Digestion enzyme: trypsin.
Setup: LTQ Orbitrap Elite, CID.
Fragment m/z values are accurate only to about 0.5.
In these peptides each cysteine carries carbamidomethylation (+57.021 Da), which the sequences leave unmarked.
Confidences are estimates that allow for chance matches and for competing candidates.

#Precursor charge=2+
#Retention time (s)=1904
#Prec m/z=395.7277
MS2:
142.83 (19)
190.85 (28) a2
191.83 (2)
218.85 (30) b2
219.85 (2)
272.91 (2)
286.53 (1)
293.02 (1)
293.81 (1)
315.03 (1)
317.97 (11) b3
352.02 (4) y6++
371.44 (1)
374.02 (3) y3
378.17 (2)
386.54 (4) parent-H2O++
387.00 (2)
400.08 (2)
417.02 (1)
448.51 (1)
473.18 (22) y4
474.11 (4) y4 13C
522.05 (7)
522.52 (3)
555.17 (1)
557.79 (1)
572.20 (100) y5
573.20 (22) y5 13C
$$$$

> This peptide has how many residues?
The peptide is 7 residues long.

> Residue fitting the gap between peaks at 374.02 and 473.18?
A residue mass of 99.07, that of valine (V), matches the observed gap of 99.16.

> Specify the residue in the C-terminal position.
Lysine, i.e. K.

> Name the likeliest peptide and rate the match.
SMVVNIK
P(correct): 90%
Competing matches: AM(+15.99)VVNIK 5%
Another sequence also explains some of the peaks.